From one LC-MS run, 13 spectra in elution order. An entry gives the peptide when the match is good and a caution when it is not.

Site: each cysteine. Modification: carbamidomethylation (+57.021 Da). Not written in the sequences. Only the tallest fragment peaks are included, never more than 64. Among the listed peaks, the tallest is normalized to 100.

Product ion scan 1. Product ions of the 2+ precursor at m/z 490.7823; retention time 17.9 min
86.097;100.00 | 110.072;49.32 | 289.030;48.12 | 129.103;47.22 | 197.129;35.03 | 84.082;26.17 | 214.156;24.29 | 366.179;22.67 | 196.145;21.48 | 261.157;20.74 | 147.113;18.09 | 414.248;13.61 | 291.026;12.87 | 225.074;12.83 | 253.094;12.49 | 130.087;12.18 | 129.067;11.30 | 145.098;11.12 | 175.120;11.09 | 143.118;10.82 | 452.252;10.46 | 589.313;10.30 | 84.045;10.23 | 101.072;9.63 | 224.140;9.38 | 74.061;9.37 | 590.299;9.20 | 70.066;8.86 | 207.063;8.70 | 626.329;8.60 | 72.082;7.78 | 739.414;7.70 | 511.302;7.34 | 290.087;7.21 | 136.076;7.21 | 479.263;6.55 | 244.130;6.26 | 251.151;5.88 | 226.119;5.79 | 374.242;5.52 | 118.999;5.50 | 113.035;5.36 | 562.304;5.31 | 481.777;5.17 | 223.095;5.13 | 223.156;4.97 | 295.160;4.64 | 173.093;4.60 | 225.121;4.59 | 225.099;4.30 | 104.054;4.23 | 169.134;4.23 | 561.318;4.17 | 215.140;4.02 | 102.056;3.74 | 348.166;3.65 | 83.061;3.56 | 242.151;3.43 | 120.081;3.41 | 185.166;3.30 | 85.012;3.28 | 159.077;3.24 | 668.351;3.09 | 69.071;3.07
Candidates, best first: {"QIIDHINK": "99%"}
What each peak is: imm. Q-NH3 at 84.045; imm. K-NH3 at 84.082; imm. L/I at 86.097; a1 at 101.072; imm. H at 110.072; y1-H2O at 129.103; y1-NH3 at 130.087; y1 at 147.113; a2 at 214.156; internal-HI-CO at 223.156; b2-H2O at 224.140; internal-DH-CO at 225.099; b2-NH3 at 225.121; b2 at 242.151; y2-NH3 at 244.130; internal-HI at 251.151; internal-DH at 253.094; y2 at 261.157; b5-H2O^2 at 295.160; internal-IDH at 366.179; y3 at 374.242; b4-H2O at 452.252; internal-IIDH at 479.263; prec-H2O^2 at 481.777; y4 at 511.302; b5-H2O at 589.313; b5-NH3 at 590.299; y5 at 626.329; y6 at 739.414

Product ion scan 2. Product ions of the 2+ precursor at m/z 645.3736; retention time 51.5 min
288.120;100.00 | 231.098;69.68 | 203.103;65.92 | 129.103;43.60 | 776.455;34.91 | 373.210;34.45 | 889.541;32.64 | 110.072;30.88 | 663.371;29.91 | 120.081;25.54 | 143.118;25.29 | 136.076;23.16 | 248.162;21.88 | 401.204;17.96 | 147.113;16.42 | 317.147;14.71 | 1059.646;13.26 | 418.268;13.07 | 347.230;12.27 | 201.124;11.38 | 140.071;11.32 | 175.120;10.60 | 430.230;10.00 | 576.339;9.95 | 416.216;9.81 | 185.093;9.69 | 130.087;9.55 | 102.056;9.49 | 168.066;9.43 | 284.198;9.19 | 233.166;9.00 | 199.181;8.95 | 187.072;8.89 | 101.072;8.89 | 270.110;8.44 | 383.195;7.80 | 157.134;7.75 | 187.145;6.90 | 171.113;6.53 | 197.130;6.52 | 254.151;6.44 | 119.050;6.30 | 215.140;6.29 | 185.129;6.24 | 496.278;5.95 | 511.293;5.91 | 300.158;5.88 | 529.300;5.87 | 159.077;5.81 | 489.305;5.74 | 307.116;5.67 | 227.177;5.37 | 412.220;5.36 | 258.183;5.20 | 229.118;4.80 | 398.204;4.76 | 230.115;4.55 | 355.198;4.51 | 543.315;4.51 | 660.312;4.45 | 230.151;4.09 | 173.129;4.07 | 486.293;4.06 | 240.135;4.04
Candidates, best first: {"TEGIILSSAAVTK": "99%"}
What each peak is: imm. E at 102.056; y1-H2O at 129.103; y1-NH3 at 130.087; internal-GI-CO at 143.118; y1 at 147.113; internal-SA at 159.077; internal-GI at 171.113; internal-LS-CO at 173.129; internal-EG at 187.072; internal-II-CO at 199.181; internal-LS at 201.124; a2 at 203.103; internal-II at 227.177; internal-SAA at 230.115; y2-H2O at 230.151; b2 at 231.098; y2 at 248.162; b3-H2O at 270.110; internal-GII at 284.198; b3 at 288.120; internal-EGI at 300.158; internal-SSAA at 317.147; y3 at 347.230; a4 at 373.210; b4-H2O at 383.195; b4 at 401.204; y4 at 418.268; y5 at 489.305; b5-H2O at 496.278; y6 at 576.339; y7 at 663.371; y8 at 776.455; y9 at 889.541; y11 at 1059.646

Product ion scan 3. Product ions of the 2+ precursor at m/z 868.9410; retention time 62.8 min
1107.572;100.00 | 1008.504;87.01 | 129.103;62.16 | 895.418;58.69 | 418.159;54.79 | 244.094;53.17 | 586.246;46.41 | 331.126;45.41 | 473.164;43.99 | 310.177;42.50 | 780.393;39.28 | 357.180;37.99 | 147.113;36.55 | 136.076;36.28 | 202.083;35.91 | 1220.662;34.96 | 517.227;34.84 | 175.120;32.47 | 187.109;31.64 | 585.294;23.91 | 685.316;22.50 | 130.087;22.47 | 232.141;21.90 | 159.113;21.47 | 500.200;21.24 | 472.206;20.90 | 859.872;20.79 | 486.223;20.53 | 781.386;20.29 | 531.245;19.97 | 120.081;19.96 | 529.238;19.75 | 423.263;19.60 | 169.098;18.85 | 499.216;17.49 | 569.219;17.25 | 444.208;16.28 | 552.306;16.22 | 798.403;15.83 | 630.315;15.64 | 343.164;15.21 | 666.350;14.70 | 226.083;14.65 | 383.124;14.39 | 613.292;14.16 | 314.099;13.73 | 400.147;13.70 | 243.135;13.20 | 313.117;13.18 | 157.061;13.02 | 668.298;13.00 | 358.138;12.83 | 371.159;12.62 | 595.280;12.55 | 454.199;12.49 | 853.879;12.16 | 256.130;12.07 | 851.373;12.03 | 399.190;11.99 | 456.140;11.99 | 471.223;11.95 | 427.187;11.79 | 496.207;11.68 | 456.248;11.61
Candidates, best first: {"VSSNEIVIDNNEIYK": "99%"}
What each peak is: y1-H2O at 129.103; y1-NH3 at 130.087; imm. Y at 136.076; y1 at 147.113; a2 at 159.113; b2-H2O at 169.098; b2 at 187.109; internal-SN at 202.083; internal-NE-H2O at 226.083; internal-EI at 243.135; internal-NE at 244.094; b3-H2O at 256.130; y2 at 310.177; internal-SNE-H2O at 313.117; internal-SNE at 331.126; internal-IDN at 343.164; internal-NEI at 357.180; internal-NNE at 358.138; b4-NH3 at 371.159; internal-SSNE at 418.159; y3 at 423.263; internal-SNEI at 444.208; internal-NEIV at 456.248; internal-NNEI at 471.223; internal-DNNE at 473.164; b5-H2O at 499.216; b5-NH3 at 500.200; b5 at 517.227; y4 at 552.306; b6-NH3 at 613.292; b6 at 630.315; y5 at 666.350; y6 at 780.393; y7 at 895.418; y8 at 1008.504; y9 at 1107.572; y10 at 1220.662

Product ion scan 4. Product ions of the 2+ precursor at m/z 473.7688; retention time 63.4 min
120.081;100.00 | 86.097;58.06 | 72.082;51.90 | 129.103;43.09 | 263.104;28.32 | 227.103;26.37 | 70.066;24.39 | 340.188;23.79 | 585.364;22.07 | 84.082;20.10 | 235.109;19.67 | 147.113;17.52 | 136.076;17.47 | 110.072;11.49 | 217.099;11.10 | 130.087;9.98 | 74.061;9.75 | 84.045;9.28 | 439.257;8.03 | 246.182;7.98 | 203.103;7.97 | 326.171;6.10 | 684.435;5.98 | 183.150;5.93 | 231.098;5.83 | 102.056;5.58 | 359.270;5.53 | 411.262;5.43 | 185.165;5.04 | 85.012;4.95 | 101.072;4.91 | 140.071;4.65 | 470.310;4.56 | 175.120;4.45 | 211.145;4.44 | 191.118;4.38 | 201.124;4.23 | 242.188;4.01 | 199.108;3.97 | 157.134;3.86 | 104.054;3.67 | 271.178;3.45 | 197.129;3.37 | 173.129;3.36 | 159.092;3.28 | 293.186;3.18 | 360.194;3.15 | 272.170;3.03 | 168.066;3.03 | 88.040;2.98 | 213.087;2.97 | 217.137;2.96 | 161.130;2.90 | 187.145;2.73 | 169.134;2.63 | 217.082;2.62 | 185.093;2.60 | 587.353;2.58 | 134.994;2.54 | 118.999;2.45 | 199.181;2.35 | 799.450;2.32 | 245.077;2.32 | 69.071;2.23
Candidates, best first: {"FDVPEIVK": "99%"}
What each peak is: imm. P at 70.066; imm. V at 72.082; imm. E-H2O at 84.045; imm. K-NH3 at 84.082; imm. L/I at 86.097; imm. D at 88.040; imm. E at 102.056; imm. F at 120.081; y1-H2O at 129.103; y1-NH3 at 130.087; y1 at 147.113; internal-VP-CO at 169.134; internal-VP at 197.129; internal-PE-CO at 199.108; internal-PE at 227.103; a2 at 235.109; y2 at 246.182; b2 at 263.104; y5^2 at 293.186; internal-VPE at 326.171; internal-PEI at 340.188; y3 at 359.270; internal-VPEI at 439.257; y5 at 585.364; y6 at 684.435; y7 at 799.450

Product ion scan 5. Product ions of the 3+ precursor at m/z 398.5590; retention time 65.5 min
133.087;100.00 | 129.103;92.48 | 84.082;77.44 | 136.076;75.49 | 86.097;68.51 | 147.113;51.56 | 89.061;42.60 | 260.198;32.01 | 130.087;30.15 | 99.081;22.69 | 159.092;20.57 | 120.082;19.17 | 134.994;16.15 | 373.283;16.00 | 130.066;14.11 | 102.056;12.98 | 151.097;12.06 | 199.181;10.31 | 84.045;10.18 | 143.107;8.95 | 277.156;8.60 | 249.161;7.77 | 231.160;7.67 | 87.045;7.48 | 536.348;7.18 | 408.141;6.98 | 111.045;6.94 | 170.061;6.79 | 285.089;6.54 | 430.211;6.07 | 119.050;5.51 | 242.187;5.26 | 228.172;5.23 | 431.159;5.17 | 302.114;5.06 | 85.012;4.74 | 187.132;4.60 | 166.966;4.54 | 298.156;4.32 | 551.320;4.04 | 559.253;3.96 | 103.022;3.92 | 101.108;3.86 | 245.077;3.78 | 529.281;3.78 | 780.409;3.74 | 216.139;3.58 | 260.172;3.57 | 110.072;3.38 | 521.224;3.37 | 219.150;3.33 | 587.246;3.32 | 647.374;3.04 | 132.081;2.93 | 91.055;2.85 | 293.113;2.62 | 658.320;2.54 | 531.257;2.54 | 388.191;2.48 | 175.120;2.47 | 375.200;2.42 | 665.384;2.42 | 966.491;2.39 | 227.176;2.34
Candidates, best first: {"VKWDEYLLK": "99%"}
What each peak is: imm. E-H2O at 84.045; imm. K-NH3 at 84.082; imm. L/I at 86.097; imm. K at 101.108; imm. E at 102.056; y1-H2O at 129.103; y1-NH3 at 130.087; imm. Y at 136.076; y1 at 147.113; imm. W at 159.092; b2 at 228.172; y2-H2O at 242.187; y2 at 260.198; y3 at 373.283; internal-DEY at 408.141; internal-KWD at 430.211; internal-WDE at 431.159; internal-DEYL at 521.224; b4 at 529.281; y4 at 536.348; internal-KWDE at 559.253; y5-H2O at 647.374; b5 at 658.320; y5 at 665.384; y6 at 780.409; y7 at 966.491

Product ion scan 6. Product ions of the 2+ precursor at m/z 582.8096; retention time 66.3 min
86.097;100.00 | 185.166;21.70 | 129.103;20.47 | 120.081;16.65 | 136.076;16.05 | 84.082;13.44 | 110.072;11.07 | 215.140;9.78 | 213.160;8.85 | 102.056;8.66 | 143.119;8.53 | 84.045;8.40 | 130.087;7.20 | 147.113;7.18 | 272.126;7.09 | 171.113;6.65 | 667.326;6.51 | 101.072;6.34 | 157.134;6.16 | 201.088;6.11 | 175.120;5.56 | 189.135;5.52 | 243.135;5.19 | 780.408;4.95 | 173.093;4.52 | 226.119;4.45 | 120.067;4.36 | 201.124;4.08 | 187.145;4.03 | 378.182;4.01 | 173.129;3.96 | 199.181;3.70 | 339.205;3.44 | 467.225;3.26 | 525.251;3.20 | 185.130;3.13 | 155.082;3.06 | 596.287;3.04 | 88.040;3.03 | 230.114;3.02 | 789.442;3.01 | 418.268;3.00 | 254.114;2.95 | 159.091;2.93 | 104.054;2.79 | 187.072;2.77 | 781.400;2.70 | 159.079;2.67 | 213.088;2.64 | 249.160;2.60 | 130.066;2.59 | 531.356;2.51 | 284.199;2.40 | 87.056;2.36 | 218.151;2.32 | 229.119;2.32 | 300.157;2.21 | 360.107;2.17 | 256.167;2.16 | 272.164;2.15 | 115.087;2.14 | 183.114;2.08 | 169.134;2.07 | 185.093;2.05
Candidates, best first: {"EAAIIAAFCAK": "99%"}
What each peak is: imm. E-H2O at 84.045; imm. K-NH3 at 84.082; imm. L/I at 86.097; a1 at 102.056; imm. F at 120.081; y1-H2O at 129.103; y1-NH3 at 130.087; y1 at 147.113; internal-AI-CO at 157.134; a2 at 173.093; internal-AI at 185.130; b2 at 201.088; y2-NH3 at 201.124; y2 at 218.151; b3-H2O at 254.114; internal-AAI at 256.167; b3 at 272.126; y3 at 378.182; y4 at 525.251; y5 at 596.287; y6 at 667.326; y7 at 780.408

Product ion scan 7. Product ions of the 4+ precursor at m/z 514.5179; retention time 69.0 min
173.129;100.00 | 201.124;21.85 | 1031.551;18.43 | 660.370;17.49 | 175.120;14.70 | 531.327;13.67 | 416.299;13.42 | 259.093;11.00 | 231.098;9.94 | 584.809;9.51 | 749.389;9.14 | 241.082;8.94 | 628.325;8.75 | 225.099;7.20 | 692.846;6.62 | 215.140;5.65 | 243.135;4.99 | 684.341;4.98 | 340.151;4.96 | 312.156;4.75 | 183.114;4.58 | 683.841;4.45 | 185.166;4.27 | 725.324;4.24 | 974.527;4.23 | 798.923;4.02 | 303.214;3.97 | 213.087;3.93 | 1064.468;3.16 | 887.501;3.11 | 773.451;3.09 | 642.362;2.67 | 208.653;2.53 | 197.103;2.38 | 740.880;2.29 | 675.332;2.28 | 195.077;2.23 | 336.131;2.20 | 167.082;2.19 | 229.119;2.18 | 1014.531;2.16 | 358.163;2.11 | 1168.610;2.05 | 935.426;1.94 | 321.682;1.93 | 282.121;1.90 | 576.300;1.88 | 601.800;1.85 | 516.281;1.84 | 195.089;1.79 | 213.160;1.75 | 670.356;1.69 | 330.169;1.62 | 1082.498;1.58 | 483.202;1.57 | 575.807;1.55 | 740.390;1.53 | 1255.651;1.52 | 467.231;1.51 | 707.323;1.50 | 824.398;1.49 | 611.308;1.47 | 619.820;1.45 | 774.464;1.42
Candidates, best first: {"SLEEVLESHGSNIEDLKR": "99%"}
What each peak is: a2 at 173.129; y1 at 175.120; b2-H2O at 183.114; internal-VL-CO at 185.166; internal-HG at 195.089; internal-SH-CO at 197.103; b2 at 201.124; y3^2 at 208.653; internal-VL at 213.160; internal-LE-CO at 215.140; internal-SH at 225.099; internal-EV at 229.119; internal-EE-CO at 231.098; internal-EE-H2O at 241.082; internal-LE at 243.135; internal-EE at 259.093; internal-SHG at 282.121; y2 at 303.214; b3-H2O at 312.156; y5-H2O^2 at 321.682; b3 at 330.169; internal-EEV-H2O at 340.151; internal-EEV at 358.163; y3 at 416.299; y9^2 at 516.281; y4 at 531.327; y10-H2O^2 at 575.807; y10-NH3^2 at 576.300; y10^2 at 584.809; y11^2 at 628.325; y5-H2O at 642.362; y5 at 660.370; y12-H2O^2 at 683.841; y12-H2O^2+i at 684.341; y12^2 at 692.846; y13-H2O^2 at 740.390; y13-NH3^2 at 740.880; y13^2 at 749.389; y6 at 773.451; y14^2 at 798.923; y7 at 887.501; y8 at 974.527; y9-NH3 at 1014.531; y9 at 1031.551; y10 at 1168.610; y11 at 1255.651

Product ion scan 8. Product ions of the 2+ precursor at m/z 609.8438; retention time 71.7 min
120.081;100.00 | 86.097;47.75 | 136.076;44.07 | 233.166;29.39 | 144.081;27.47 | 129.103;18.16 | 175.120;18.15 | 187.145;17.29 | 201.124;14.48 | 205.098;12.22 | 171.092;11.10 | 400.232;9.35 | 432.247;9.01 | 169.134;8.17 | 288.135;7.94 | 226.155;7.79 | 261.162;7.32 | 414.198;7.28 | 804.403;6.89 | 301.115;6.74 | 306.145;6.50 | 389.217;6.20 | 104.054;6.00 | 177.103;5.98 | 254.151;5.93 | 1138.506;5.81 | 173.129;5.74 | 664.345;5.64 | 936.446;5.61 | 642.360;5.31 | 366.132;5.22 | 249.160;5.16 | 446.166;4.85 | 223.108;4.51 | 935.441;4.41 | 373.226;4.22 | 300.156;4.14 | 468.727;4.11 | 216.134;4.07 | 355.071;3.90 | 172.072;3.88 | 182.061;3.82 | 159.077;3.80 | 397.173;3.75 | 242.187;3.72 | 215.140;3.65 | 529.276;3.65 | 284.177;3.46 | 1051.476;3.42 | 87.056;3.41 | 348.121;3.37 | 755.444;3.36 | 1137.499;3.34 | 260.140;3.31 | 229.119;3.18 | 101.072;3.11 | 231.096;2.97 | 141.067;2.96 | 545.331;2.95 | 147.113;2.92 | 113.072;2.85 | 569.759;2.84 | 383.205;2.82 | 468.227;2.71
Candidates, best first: {"FLNGELIKVDA": "90%"}
What each peak is: imm. L/I at 86.097; imm. N at 87.056; imm. F at 120.081; a2 at 233.166; b2 at 261.162; internal-GEL at 300.156; internal-NGE at 301.115; internal-LNGE at 414.198; y4 at 432.247; y5 at 545.331

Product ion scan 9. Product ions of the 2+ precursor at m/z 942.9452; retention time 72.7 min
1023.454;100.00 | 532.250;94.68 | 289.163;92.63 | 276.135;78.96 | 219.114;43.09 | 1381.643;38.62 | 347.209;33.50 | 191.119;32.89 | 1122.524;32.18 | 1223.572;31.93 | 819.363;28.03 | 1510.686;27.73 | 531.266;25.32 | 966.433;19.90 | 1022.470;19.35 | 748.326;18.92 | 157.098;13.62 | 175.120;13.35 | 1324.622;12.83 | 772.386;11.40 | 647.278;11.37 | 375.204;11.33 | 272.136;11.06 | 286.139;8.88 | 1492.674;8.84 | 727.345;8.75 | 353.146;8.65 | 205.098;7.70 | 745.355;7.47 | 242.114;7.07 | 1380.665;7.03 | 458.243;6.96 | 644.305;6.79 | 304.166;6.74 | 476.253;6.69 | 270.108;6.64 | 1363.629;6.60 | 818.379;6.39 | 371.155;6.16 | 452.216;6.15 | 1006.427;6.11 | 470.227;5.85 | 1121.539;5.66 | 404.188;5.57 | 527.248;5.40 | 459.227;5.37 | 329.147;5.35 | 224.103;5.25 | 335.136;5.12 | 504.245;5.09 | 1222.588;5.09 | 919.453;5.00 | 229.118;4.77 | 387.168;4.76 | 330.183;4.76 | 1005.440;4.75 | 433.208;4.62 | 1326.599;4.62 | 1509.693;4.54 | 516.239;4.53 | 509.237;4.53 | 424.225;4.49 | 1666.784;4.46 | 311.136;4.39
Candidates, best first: {"AFGVEGTTVGFATDGANNR via the M+1 peak": "90%"}
What each peak is: y1 at 175.120; a2 at 191.119; b2 at 219.114; y2-NH3 at 272.136; b3 at 276.135; internal-GVE at 286.139; y2 at 289.163; internal-FGV at 304.166; a4 at 347.209; b4 at 375.204; internal-FGVE at 433.208; a5 at 476.253; b5 at 504.245; y5 at 531.266; b7-H2O at 644.305; b8-H2O at 745.355; y8 at 818.379; b10 at 919.453; y10-NH3 at 1005.440; y10 at 1022.470; y11 at 1121.539; y12 at 1222.588; y14-NH3 at 1363.629; y14 at 1380.665; y15-NH3 at 1492.674; y15 at 1509.693; y15+i at 1510.686

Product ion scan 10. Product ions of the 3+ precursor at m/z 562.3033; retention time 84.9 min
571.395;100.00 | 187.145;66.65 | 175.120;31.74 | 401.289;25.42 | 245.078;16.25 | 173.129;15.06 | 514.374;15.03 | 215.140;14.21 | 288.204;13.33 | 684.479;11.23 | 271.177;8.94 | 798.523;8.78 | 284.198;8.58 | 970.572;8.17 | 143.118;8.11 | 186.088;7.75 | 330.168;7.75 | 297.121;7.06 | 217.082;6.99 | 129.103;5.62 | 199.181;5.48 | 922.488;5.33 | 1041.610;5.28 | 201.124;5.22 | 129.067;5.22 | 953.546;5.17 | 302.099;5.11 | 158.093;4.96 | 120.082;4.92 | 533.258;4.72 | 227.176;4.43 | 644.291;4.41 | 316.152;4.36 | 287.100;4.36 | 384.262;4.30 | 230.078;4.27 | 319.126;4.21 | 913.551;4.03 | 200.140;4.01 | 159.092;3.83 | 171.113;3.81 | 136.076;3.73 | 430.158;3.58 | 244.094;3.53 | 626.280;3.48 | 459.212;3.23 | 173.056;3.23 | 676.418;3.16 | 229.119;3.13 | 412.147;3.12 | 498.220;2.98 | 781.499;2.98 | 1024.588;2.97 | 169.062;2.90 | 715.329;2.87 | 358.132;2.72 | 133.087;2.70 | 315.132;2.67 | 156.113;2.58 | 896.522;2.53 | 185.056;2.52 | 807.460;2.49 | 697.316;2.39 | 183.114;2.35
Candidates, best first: {"TLDEGQAGDNLGLLLR": "99%"}
What each peak is: internal-AG at 129.067; internal-LG-CO at 143.118; y1-NH3 at 158.093; internal-LG at 171.113; internal-GD at 173.056; y1 at 175.120; internal-GQ at 186.088; a2 at 187.145; internal-LL-CO at 199.181; internal-LD-CO at 201.124; b2 at 215.140; internal-DE-CO at 217.082; internal-LL at 227.176; internal-LD at 229.119; internal-DN at 230.078; internal-AGD at 244.094; internal-DE at 245.078; y2-NH3 at 271.177; internal-LGL at 284.198; internal-GDN at 287.100; y2 at 288.204; internal-EGQ-H2O at 297.121; internal-DEG at 302.099; internal-EGQ at 315.132; b3 at 330.168; y3-NH3 at 384.262; y3 at 401.289; internal-DEGQ at 430.158; b4 at 459.212; b5-H2O at 498.220; y4 at 514.374; y5 at 571.395; b6-H2O at 626.280; b6 at 644.291; y6 at 684.479; b7-H2O at 697.316; b7 at 715.329; y7-NH3 at 781.499; y7 at 798.523; y8-NH3 at 896.522; y8 at 913.551; y9-NH3 at 953.546; y9 at 970.572; y10-NH3 at 1024.588; y10 at 1041.610

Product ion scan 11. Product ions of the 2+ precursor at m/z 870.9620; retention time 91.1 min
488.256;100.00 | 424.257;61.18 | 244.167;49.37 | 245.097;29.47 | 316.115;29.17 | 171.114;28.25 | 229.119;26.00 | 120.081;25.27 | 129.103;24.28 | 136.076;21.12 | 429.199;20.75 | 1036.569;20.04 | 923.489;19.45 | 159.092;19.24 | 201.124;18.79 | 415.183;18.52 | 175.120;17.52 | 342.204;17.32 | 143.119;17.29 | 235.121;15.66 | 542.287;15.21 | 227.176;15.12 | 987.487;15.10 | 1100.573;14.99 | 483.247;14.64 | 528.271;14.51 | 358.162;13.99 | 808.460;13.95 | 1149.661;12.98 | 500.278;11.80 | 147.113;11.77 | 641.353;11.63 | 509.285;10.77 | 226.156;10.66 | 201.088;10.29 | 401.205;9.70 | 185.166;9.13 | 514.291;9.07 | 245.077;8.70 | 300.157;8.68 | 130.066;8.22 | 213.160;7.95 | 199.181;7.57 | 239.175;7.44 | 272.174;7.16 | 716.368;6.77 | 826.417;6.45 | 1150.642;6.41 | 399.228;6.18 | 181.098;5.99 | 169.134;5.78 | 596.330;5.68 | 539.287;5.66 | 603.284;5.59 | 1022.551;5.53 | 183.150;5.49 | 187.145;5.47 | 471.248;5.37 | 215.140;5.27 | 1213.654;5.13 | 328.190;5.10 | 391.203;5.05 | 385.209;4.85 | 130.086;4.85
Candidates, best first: {"VAEDLLIDGVLDPM(ox)PK": "99%"}
What each peak is: y1-H2O at 129.103; y1-NH3 at 130.086; a2 at 143.119; y1 at 147.113; b2 at 171.114; y2-H2O at 226.156; y2 at 244.167; b3 at 300.157; internal-AED at 316.115; internal-VLD at 328.190; internal-DLL at 342.204; internal-EDL at 358.162; internal-IDGV at 385.209; y3 at 391.203; internal-LIDG at 399.228; b4 at 415.183; y4-CH4SO at 424.257; internal-AEDL at 429.199; internal-EDLL at 471.248; y4 at 488.256; b5 at 528.271; y5-CH4SO at 539.287; y5 at 603.284; b6 at 641.353; y6 at 716.368; y8-CH4SO at 808.460; y9-CH4SO at 923.489; y9 at 987.487; y10-CH4SO at 1036.569; y10 at 1100.573; y11-CH4SO at 1149.661; y11 at 1213.654

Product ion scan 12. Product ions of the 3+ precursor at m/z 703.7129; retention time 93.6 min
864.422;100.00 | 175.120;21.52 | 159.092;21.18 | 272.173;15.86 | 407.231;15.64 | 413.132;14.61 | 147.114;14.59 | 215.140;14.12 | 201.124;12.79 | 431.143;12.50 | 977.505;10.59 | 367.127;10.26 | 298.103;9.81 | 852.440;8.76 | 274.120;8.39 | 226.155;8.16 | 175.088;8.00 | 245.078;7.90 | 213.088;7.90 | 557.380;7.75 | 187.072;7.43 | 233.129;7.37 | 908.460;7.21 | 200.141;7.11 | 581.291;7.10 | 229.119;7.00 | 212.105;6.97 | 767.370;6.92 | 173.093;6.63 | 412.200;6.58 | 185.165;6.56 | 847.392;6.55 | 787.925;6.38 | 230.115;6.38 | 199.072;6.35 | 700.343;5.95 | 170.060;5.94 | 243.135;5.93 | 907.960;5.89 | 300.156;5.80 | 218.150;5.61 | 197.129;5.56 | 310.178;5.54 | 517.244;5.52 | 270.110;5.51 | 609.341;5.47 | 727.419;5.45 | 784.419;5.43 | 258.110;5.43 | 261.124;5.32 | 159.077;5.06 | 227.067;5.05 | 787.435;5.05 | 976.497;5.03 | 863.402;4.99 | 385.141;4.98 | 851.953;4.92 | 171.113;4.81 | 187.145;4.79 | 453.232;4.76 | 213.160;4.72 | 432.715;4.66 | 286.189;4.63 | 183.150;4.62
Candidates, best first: {"KWADILPKDDMLYLPYK": "90%"}
What each peak is: y1 at 147.114; imm. W at 159.092; y2 at 310.178; y3 at 407.231; b6 at 727.419; b14^2 at 851.953

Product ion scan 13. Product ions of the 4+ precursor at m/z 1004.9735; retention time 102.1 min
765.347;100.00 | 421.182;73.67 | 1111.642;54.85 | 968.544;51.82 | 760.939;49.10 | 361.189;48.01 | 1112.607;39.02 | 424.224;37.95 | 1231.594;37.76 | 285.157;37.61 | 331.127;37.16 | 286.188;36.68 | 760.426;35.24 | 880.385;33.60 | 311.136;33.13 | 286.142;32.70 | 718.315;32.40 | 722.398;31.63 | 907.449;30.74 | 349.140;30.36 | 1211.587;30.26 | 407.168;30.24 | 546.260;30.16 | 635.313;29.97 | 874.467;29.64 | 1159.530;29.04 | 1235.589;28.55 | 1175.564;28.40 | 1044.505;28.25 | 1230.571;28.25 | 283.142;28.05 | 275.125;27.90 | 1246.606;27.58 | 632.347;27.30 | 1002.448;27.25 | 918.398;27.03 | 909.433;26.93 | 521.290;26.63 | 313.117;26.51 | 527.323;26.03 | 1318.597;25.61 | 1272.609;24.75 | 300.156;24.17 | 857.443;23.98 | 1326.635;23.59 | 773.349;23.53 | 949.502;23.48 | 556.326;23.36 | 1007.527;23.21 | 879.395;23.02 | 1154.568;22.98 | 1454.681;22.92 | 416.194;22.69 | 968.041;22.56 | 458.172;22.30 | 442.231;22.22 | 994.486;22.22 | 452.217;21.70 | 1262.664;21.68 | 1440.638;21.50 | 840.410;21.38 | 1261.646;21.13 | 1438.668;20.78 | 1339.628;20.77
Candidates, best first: {"IDGKLPNM(ox)DAVDYTLESHGQTGDVGDLDHEAWAFAGR": "60%"}
What each peak is: b3 at 286.142; y5 at 521.290; b5 at 527.323; y8 at 907.449; b10-CH4SO at 1007.527; y9 at 1044.505; y10 at 1159.530; y11 at 1272.609; prec^3 at 1339.628

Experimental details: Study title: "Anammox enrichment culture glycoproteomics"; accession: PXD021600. Species in the dataset: Candidatus Kuenenia stuttgartensis and Candidatus Brocadia sapporoensis. Experimental condition: material: enrichment culture biomass. Enzymatic digestion was performed using trypsin. Spectra were recorded on Q Exactive using HCD fragmentation.